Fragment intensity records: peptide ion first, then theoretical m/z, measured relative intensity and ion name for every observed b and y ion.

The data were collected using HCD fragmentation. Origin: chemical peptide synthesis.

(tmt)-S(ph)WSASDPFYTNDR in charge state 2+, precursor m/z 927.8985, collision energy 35
(175.119 280) "y1"
(290.146 30) "y2"
(397.169 90) "b1"
(404.189 20) "y3"
(505.237 40) "y4"
(668.300 30) "y5"
(815.368 20) "y6"
(912.421 1000) "y7"
(943.376 90) "b6"
(1027.448 10) "y8"
(1114.480 20) "y9"
(1185.517 20) "y10"
(1272.549 20) "y11"

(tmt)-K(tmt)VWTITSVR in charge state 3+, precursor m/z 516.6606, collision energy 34
(175.119 1000) "y1"
(274.187 60) "y2"
(294.218 510) "b1^2"
(343.752 620) "b2^2"
(361.219 60) "y3"
(436.792 580) "b3^2"
(462.267 180) "y4"
(487.315 650) "b4^2"
(543.857 560) "b5^2"
(575.351 190) "y5"
(587.428 60) "b1"
(594.381 570) "b6^2"
(637.897 880) "b7^2"
(676.399 450) "y6"
(687.431 260) "b8^2"
(862.478 300) "y7"
(961.547 170) "y8"

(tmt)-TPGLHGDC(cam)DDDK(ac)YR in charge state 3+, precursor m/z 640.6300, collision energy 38
(175.119 130) "y1"
(331.218 250) "b1"
(338.182 50) "y2"
(368.221 290) "b5^2"
(396.732 130) "b6^2"
(454.245 260) "b7^2"
(485.292 310) "b3"
(507.203 20) "y7^2"
(508.288 240) "y3"
(534.261 40) "b8^2"
(591.774 90) "b9^2"
(598.376 1000) "b4"
(623.315 160) "y4"
(649.288 50) "b10^2"
(661.757 260) "y10^2"
(706.801 80) "b11^2"
(735.435 50) "b5"
(738.342 130) "y5"
(791.854 20) "b12^2"
(795.336 60) "y13^2"
(853.369 80) "y6"
(1013.399 120) "y7"
(1128.426 80) "y8"
(1185.448 360) "y9"
(1322.507 10) "y10"

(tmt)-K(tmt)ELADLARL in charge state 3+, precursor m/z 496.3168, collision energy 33
(132.102 30) "y1"
(294.218 60) "b1^2"
(358.739 200) "b2^2"
(359.240 190) "y3"
(415.281 110) "b3^2"
(450.800 60) "b4^2"
(472.324 380) "y4"
(508.313 1000) "b5^2"
(564.855 260) "b6^2"
(587.351 40) "y5"
(600.374 220) "b7^2"
(658.388 110) "y6"
(771.472 70) "y7"
(900.515 30) "y8"

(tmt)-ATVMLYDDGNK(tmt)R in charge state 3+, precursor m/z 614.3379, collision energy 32
(175.119 110) "y1"
(301.207 90) "b1"
(352.224 1000) "y4^2"
(402.255 70) "b2"
(409.738 700) "y5^2"
(467.251 30) "y6^2"
(501.323 130) "b3"
(548.783 30) "y7^2"
(605.325 30) "y8^2"
(632.364 190) "b4"
(670.845 50) "y9^2"
(703.441 30) "y4"
(720.379 30) "y10^2"
(745.448 170) "b5"
(770.903 90) "y11^2"
(818.468 30) "y5"
(908.511 40) "b6"
(933.495 20) "y6"
(1023.538 200) "b7"
(1096.558 30) "y7"
(1138.565 190) "b8"
(1209.642 20) "y8"
(1340.683 30) "y9"

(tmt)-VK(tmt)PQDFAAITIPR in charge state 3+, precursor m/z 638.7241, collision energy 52
(175.119 320) "y1"
(272.172 380) "y2"
(329.239 330) "b1"
(343.752 180) "b2^2"
(385.256 70) "y3"
(456.308 70) "b4^2"
(486.303 90) "y4"
(513.821 1000) "b5^2"
(587.355 260) "b6^2"
(599.388 40) "y5"
(622.874 190) "b7^2"
(658.392 40) "b8^2"
(670.425 60) "y6"
(686.497 50) "b2"
(741.462 40) "y7"
(870.527 50) "b12^2"
(888.530 150) "y8"
(1003.557 20) "y9"
(1026.635 20) "b5"
(1228.668 30) "y11"

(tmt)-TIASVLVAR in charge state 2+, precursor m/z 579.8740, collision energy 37
(175.119 720) "y1"
(246.156 70) "y2"
(331.218 330) "b1"
(345.224 40) "y3"
(444.302 190) "b2"
(458.309 60) "y4"
(515.339 180) "b3"
(557.377 80) "y5"
(602.371 520) "b4"
(644.409 180) "y6"
(701.440 1000) "b5"
(715.446 400) "y7"
(814.524 990) "b6"
(828.530 470) "y8"
(913.592 320) "b7"
(984.629 180) "b8"

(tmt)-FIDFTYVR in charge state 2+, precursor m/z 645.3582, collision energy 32
(175.119 630) "y1"
(274.187 50) "y2"
(377.239 230) "b1"
(437.251 50) "y3"
(490.323 120) "b2"
(538.298 50) "y4"
(605.350 1000) "b3"
(685.367 990) "y5"
(752.418 270) "b4"
(800.394 140) "y6"
(853.466 530) "b5"
(913.478 230) "y7"
(1016.529 380) "b6"
(1115.597 220) "b7"

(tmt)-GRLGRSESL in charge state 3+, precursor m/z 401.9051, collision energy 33
(132.102 1000) "y1"
(219.134 625) "y2"
(222.150 750) "b2^2"
(287.192 125) "b1"
(428.769 125) "b6^2"
(493.291 125) "b7^2"
(648.331 250) "y6"
(761.415 250) "y7"

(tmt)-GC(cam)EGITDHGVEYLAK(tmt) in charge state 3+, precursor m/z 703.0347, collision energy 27
(376.276 330) "y1"
(447.313 600) "y2"
(550.256 430) "b8^2"
(560.397 370) "y3"
(573.329 230) "y8^2"
(576.265 50) "b3"
(578.766 880) "b9^2"
(628.301 770) "b10^2"
(630.843 70) "y9^2"
(633.286 30) "b4"
(681.367 100) "y10^2"
(692.822 1000) "b11^2"
(723.460 510) "y4"
(746.370 90) "b5"
(766.420 50) "y12^2"
(774.354 540) "b12^2"
(830.896 300) "b13^2"
(847.418 60) "b6"
(852.503 460) "y5"
(866.414 140) "b14^2"
(951.571 120) "y6"
(962.445 280) "b7"
(1008.593 260) "y7"
(1099.504 40) "b8"